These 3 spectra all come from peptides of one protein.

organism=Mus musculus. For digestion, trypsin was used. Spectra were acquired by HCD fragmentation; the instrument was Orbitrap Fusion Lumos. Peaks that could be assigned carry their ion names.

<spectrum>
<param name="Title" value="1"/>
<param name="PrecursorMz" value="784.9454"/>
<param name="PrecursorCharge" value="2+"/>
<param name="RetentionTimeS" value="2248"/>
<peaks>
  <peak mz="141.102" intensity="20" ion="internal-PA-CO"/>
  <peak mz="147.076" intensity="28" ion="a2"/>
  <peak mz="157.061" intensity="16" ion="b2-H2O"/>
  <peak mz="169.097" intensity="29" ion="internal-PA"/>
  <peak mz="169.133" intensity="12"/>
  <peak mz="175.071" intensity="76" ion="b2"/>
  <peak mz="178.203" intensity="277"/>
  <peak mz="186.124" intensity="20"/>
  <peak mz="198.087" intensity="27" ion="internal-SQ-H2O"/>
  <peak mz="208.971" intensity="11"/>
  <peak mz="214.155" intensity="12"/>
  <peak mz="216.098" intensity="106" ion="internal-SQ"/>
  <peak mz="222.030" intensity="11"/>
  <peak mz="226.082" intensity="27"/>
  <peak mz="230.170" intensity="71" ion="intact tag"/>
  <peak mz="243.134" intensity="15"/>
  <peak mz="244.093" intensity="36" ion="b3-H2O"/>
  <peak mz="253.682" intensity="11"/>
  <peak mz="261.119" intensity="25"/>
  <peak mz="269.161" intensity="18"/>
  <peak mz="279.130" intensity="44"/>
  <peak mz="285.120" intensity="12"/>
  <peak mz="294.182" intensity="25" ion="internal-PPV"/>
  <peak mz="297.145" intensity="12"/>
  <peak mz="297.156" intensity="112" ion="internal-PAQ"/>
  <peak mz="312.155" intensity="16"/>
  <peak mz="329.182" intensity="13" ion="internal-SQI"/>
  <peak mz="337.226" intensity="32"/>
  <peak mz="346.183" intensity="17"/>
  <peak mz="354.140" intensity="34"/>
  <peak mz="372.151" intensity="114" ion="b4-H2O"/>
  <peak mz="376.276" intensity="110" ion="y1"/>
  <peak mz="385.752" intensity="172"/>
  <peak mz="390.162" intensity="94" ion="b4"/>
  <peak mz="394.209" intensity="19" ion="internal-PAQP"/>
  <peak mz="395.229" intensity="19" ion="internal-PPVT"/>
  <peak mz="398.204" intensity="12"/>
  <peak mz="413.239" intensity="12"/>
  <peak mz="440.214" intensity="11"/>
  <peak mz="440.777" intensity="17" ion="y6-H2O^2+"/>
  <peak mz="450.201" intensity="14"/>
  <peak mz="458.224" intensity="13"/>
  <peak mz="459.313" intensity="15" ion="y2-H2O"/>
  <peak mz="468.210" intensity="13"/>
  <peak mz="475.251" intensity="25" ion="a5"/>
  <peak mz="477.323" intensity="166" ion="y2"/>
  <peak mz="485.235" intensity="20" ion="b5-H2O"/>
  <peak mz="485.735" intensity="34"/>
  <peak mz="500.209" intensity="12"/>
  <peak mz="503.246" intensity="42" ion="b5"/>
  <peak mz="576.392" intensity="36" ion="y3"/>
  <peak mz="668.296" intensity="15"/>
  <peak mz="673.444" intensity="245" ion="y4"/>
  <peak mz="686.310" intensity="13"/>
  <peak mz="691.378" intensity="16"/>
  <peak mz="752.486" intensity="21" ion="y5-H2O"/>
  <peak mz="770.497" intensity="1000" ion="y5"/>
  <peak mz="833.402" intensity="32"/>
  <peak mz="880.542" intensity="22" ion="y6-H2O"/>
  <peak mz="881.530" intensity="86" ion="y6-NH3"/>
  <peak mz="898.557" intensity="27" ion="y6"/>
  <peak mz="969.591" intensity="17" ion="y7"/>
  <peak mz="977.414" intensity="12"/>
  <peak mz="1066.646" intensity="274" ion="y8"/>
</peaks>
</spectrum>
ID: SSSQIPAQPPVTK(tmt)
ID confidence: 99%

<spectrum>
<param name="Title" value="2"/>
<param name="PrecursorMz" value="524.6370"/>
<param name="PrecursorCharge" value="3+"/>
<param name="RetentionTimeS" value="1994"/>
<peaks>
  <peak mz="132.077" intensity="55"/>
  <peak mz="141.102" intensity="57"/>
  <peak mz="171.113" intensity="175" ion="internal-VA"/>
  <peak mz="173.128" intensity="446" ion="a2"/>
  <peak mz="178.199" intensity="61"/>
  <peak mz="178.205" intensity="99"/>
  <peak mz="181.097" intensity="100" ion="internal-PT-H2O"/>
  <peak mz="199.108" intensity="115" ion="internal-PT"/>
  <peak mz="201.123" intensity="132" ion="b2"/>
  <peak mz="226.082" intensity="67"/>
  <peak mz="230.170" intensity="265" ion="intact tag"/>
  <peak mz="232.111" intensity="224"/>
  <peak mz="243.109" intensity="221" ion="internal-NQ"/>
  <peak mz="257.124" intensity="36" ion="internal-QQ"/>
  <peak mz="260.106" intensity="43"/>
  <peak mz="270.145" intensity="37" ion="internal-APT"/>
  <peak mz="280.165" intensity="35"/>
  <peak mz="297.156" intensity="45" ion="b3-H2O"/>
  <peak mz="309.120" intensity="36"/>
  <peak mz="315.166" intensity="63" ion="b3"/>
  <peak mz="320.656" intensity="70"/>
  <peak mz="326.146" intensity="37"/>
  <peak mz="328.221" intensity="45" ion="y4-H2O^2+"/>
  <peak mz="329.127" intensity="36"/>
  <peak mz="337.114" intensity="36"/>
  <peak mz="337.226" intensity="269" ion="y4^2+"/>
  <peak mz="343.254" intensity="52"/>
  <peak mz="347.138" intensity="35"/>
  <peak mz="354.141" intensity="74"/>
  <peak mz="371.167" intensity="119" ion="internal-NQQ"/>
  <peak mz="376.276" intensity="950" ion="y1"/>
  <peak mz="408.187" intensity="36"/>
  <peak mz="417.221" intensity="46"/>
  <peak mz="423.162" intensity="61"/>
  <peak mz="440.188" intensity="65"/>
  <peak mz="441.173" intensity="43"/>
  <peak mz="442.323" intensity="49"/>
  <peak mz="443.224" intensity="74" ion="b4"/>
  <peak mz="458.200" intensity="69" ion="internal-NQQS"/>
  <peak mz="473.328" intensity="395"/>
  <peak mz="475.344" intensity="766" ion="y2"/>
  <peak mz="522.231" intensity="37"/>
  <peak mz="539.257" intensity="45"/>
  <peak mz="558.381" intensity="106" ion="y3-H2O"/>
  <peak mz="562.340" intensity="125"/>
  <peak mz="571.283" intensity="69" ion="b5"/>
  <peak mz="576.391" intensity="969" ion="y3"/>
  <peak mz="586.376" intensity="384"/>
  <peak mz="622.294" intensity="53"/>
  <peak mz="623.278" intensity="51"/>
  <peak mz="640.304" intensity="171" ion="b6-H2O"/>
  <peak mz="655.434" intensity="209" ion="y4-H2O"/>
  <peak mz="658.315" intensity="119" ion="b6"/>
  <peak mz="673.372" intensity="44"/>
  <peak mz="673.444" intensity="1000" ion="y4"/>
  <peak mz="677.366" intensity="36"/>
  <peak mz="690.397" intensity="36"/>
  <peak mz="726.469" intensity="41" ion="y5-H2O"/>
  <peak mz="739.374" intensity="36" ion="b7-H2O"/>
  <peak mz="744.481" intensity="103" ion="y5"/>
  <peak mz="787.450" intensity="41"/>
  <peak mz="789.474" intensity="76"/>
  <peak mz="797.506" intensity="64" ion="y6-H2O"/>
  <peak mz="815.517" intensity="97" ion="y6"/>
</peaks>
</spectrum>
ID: TVNQQSVAAPTVK(tmt)
ID confidence: 99%

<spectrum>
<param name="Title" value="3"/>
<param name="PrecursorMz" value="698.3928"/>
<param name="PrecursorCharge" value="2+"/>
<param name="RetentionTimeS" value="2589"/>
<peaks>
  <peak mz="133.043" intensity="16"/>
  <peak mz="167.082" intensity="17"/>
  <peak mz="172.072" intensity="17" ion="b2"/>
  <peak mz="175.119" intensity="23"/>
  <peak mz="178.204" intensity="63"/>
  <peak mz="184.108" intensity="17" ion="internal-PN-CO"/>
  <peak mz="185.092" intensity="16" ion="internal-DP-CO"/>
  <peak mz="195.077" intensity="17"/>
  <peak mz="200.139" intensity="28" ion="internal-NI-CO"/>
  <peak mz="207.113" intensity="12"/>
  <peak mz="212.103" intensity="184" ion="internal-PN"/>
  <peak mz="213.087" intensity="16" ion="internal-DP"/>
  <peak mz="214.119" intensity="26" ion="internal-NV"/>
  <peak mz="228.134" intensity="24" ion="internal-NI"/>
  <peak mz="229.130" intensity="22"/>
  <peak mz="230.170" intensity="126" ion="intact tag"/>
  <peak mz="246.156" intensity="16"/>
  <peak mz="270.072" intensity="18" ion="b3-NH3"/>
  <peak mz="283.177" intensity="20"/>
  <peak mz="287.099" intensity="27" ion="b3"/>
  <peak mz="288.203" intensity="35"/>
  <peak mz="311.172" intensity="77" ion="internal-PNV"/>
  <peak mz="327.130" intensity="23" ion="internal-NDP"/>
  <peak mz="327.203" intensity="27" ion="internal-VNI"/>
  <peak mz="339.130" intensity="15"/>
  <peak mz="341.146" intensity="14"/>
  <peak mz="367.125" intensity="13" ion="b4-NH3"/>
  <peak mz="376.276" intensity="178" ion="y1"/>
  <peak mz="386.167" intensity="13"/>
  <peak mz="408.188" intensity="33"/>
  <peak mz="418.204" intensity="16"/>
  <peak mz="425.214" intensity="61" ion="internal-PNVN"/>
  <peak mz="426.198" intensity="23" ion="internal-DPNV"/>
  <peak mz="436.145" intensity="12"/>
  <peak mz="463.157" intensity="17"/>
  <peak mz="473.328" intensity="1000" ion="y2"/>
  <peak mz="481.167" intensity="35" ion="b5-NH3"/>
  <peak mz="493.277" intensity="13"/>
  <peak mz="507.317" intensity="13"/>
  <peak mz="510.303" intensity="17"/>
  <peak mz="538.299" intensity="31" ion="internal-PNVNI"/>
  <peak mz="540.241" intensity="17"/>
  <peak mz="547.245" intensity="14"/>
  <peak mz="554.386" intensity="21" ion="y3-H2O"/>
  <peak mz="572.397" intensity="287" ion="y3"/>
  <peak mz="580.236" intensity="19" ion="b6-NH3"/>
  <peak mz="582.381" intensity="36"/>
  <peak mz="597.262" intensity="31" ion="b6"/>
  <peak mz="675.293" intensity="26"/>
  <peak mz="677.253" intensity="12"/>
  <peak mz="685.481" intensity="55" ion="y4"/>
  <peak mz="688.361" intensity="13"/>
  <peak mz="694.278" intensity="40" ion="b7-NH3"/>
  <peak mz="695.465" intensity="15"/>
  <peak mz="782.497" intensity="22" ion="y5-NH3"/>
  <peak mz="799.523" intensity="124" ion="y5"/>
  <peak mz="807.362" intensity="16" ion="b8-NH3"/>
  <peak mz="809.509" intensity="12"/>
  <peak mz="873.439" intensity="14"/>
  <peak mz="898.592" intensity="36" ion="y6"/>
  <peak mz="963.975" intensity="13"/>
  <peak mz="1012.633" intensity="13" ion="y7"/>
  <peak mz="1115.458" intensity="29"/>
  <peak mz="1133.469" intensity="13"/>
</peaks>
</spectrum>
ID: GNDPNVNIVPK(tmt)
ID confidence: 99%

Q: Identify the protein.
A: Protein PRRC2C (Prrc2c, Q3TLH4).